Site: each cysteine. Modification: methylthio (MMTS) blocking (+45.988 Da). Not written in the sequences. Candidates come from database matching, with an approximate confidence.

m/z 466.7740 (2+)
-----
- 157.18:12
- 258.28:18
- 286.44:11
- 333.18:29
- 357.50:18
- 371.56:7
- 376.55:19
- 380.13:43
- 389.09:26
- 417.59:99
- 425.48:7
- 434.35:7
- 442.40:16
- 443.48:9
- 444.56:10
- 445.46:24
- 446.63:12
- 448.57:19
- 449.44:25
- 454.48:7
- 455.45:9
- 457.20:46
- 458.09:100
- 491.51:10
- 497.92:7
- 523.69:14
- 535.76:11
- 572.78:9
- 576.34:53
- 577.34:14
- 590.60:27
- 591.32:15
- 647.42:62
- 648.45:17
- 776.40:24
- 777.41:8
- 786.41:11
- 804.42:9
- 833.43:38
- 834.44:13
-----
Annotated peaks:
y5: 576.34
y6 +A: 647.42
y7 +E: 776.40
y8 +G: 833.43
y8++: 417.59
b2 +VG: 157.18
b8: 786.41
a3 or y2-NH3: 258.28
parent-H2O++: 458.09
y5 iso1: 577.34
y6 iso1: 648.45
y7 iso1: 777.41
y8 iso1: 834.44
Shortlist:
1) VGEAISTKK - 99%
Modified residues: none | Calculated mass: 931.5338 Da | Bonds covered: 5 of 8 | Protein match: Succinate dehydrogenase assembly factor 2, mitochondrial (BEMITA_LOCUS8052, A0A9P0F5S4) | Protein positions: 51-59 | Measured neutral mass: 931.533 Da

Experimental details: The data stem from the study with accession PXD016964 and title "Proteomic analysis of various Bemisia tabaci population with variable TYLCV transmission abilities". The sample under study is from Bemisia tabaci. Adults ground in liquid nitrogen, TCA-acetone precipitation, urea solubilisation, DTT reduction, MMTS blocking, trypsin digestion, SPE desalting; nanoLC C18 on LTQ Orbitrap Velos, top-10 DDA, triplicate injections with blanks. Experimental condition: material: whole adult insects; medium: cotton seedlings. Proteolysis was carried out with trypsin. Spectra were acquired on LTQ Orbitrap Velos. Fragment tolerance: 0.5 m/z.